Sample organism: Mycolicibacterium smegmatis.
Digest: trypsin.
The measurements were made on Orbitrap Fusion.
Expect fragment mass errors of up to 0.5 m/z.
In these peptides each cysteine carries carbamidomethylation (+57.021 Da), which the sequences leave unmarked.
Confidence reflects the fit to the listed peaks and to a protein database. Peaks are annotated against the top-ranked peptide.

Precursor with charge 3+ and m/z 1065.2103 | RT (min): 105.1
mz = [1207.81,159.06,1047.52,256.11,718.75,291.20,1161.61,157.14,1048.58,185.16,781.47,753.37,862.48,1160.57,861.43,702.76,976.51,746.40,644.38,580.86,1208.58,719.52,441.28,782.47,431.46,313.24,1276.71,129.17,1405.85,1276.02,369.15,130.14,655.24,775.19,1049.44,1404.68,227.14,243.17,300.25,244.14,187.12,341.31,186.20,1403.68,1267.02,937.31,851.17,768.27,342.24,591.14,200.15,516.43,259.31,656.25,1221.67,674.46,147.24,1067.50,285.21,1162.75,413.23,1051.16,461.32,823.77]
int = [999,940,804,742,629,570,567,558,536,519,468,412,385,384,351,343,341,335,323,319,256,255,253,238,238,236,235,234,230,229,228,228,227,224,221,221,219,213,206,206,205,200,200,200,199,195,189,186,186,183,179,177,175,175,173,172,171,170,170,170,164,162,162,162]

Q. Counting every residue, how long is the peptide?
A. 29 residues in total.

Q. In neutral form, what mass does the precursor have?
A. 3192.609 Da, which is the difference m/z − 1.00728 multiplied by 3.

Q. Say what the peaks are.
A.
m/z 147.24: y1+
m/z 291.20: y3+
m/z 461.32: y5+
m/z 746.40: y7+
m/z 861.43: y8+
m/z 431.46: y8++
m/z 976.51: y9+
m/z 1047.52: y10+
m/z 1160.57: y11+
m/z 580.86: y11++
m/z 1403.68: y13+
m/z 823.77: y15++
m/z 1276.02: y23++
m/z 185.16: b2+
m/z 256.11: b3+
m/z 369.15: b4+
m/z 644.38: b6+
m/z 781.47: b7+
m/z 1221.67: b11+
m/z 718.75: b13++
m/z 775.19: b14++
m/z 187.12: y2-NH3+
m/z 157.14: a2+
m/z 341.31: a4+
m/z 159.06: imm(W)
m/z 782.47: b7+ isotope
m/z 1048.58: y10+ isotope

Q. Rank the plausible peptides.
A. ALALQFHPEVDVDLLEGWLADDREGISGK, 99%

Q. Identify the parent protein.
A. Glutamine amidotransferase class-I (MSMEI_4116, I7FPD2), residues 177 to 205; number of other genes with the same peptide: 1.

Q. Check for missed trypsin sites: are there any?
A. The sequence shows 1: after R23.

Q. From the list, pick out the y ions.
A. y1, y3, y5, y7, y8, y9, y10, y11, y13, y15 and y23.